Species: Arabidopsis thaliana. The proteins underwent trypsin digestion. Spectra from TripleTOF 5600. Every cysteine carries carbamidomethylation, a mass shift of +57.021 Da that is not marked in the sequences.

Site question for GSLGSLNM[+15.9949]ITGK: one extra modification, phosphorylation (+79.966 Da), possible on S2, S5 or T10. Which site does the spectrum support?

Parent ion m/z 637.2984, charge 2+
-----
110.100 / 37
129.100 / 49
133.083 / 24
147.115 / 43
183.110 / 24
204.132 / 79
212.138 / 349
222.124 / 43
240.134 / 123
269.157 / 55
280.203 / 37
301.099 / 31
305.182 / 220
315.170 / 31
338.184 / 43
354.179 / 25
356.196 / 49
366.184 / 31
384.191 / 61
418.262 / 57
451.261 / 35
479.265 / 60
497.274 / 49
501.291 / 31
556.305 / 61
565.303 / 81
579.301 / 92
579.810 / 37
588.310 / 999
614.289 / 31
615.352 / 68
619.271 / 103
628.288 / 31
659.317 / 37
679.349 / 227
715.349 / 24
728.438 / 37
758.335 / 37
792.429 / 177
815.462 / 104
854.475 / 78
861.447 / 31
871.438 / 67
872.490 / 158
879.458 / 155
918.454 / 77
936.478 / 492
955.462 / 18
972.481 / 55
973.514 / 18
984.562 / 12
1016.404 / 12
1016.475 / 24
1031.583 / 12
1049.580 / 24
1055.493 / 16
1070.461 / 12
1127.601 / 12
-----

y8 at 879.458, y9 at 936.478 and y10 at 1049.580 can be matched with the modification on S2, but not with it on S5. When tested against y3 at 305.182, y6 at 679.349 and y9 at 936.478, the placement at S2 holds and the placement at T10 does not. The modification resides on S2; written in full, GS[+79.9663]LGSLNM[+15.9949]ITGK.

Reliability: almost certain
Explained peaks:
ion	m/z
y1	147.115
y2	204.132
y3	305.182
y4	418.262
y5	565.303
y6	679.349
y7	792.429
y8	879.458
y9	936.478
y10	1049.580
b10	1070.461
y8-CH4SO	815.462
y8-H2O	861.447
y9-CH4SO	872.490
y9-H2O	918.454
b3-H3PO4	240.134
b5-H3PO4	384.191
b6-H3PO4	497.274
b9-H3PO4	871.438
b10-H3PO4	972.481
p-H3PO4 2+	588.310
p-H2O 2+	628.288